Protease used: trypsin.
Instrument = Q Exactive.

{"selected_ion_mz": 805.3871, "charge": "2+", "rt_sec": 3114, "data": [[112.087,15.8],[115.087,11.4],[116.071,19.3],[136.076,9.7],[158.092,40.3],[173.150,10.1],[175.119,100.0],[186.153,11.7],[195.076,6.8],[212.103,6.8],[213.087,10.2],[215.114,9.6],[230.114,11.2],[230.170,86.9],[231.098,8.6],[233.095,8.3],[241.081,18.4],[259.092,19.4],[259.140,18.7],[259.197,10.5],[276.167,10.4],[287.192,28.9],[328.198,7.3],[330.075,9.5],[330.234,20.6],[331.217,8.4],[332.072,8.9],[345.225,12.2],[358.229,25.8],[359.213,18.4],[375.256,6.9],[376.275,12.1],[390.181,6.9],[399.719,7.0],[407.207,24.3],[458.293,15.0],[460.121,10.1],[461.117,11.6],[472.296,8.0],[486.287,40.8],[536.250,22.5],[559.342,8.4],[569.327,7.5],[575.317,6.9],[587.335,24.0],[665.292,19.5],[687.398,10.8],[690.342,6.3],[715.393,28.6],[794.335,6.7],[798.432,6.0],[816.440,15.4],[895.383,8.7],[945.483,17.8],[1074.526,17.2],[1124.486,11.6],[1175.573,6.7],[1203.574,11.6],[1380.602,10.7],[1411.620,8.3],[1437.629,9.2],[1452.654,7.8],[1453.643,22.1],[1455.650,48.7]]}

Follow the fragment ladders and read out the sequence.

The precursor m/z of 805.3871 at charge 2+ translates to a neutral mass of 1608.760 Da.

y ions: C-terminus first, starting mass water plus a proton (19.018):
y1 175.119: +156.101 = R
y2 276.167: +101.048 = T
y3 407.207: +131.040 = M
y4 536.250: +129.043 = E
y5 665.292: +129.042 = E
y6 794.335: +129.043 = E
y7 895.383: +101.048 = T
y9 1124.486: +229.103 = a gap consistent with Q + T
The whole peptide (MH+) lies 485.28 above the last y ion, matching a mass that would fit Q + Q, after taking off the terminal +229.16

b ions read from the N-terminal end; the starting point is a proton (1.007):
b1 287.192: +286.185 = G with the terminal +229.16
b2 358.229: +71.037 = A
b3 486.287: +128.058 = Q
b4 587.335: +101.048 = T
b5 715.393: +128.058 = Q
b6 816.440: +101.047 = T
b7 945.483: +129.043 = E
b8 1074.526: +129.043 = E
b9 1203.574: +129.048 = E
End of the b ladder to MH+ - H2O: 388.18 = residues left unassigned

Peptide match [TMT6plex]-GAQTQTEEEMTR; calc. mass 1608.762 Da.

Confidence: 0.99
Fragment ions: y_1 at 175.119; whole tag at 230.170; b_3 at 486.287; y_1-NH3 at 158.092; b_1 at 287.192; b_5 at 715.393; b_2 at 358.229; y_3 at 407.207; b_4 at 587.335; y_4 at 536.250; a_2 at 330.234; y_5 at 665.292; int(EE) at 259.092; y_2-NH3 at 259.140; int(EE-H2O) at 241.081; b_7 at 945.483; b_8 at 1074.526; imm(R-NH3) at 112.087; b_6 at 816.440; a_3 at 458.293; y_9 at 1124.486; b_9 at 1203.574; int(QT) at 230.114; a_5 at 687.398; a_1 at 259.197; y_2 at 276.167; int(TE-H2O) at 213.087; y_7 at 895.383; int(TE) at 231.098; a_4 at 559.342; int(MT) at 233.095; b_4-H2O at 569.327; y_3-NH3 at 390.181; int(QT-H2O) at 212.103; a_9 at 1175.573; y_6 at 794.335; b_6-H2O at 798.432